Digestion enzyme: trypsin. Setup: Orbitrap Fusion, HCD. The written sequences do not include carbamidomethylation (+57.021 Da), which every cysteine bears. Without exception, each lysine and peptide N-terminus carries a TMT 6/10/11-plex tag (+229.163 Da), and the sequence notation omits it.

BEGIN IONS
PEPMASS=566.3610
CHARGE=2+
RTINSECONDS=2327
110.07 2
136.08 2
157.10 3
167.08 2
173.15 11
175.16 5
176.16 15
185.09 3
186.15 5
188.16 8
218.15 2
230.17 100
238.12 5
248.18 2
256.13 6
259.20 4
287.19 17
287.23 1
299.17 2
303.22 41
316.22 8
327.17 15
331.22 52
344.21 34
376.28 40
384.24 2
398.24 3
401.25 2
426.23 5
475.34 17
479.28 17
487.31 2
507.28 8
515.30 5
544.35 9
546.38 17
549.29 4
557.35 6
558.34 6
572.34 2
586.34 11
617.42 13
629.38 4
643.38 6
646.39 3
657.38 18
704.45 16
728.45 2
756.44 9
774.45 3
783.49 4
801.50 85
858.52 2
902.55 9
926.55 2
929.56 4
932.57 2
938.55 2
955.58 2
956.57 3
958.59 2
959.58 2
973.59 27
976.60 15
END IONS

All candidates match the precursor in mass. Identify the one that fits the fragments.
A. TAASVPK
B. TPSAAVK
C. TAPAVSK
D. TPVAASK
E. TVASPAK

(B)

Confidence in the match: 99%
Marked peaks:
  230.17 tag ion
  801.50 y6
  331.22 b1
  303.22 a1
  376.28 y1
  344.21 y5-NH3^2
  657.38 b5
  546.38 y3
  475.34 y2
  704.45 y5
  327.17 internal PSAA
  617.42 y4
  586.34 b4
  756.44 b6
  256.13 internal PSA
  557.35 precursor-H2O^2
  558.34 a4
  515.30 b3
  238.12 internal PSA-H2O
  426.23 internal PSAAV
  629.38 a5
  783.49 y6-H2O
  185.09 internal PS
  157.10 internal PS-CO
  728.45 a6
  167.08 internal PS-H2O
  401.25 y6^2
  487.31 a3